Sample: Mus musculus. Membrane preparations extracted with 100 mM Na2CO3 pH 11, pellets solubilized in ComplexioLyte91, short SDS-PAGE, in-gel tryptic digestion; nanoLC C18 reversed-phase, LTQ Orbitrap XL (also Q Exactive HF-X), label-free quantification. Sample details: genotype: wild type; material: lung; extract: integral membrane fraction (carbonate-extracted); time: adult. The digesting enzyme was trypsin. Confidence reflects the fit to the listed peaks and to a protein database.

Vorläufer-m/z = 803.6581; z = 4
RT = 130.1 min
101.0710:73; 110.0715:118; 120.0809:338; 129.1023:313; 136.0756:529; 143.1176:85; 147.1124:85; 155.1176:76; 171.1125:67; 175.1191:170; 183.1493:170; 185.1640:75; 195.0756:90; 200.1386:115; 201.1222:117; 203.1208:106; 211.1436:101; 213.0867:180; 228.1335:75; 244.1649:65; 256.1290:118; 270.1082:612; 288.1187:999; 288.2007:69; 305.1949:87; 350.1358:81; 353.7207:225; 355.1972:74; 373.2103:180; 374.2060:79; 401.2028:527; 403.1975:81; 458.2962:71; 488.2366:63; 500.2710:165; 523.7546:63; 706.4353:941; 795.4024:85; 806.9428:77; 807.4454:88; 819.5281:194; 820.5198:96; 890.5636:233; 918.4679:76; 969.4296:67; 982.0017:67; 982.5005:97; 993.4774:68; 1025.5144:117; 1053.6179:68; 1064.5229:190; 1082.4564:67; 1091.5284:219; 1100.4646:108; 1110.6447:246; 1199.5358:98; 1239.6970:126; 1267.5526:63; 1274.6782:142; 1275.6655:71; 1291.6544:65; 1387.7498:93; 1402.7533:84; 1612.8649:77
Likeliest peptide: [Formyl]-TTGIVMDSGDGVTHTVPIYEGYALPHAILR, possible
Observed mass: 3210.603 Da
Matched peaks:
ion	m/z
immonium H	110.0715
immonium Y	136.0756
internal GI-CO	143.1176
internal GI	171.1125
y1	175.1191
internal PI-CO	183.1493
internal VT	201.1222
internal PI	211.1436
b2-H2O	213.0867
b3-H2O	270.1082
b3	288.1187
y2	288.2007
y5²⁺	305.1949
internal YEG	350.1358
y6²⁺	353.7207
a4	373.2103
internal PIY	374.2060
b4	401.2028
b5	500.2710
y6	706.4353
y14²⁺	806.9428
y14²⁺+i	807.4454
y7	819.5281
y8	890.5636
y9	1053.6179
y10	1110.6447
y11	1239.6970
y12	1402.7533
y14	1612.8649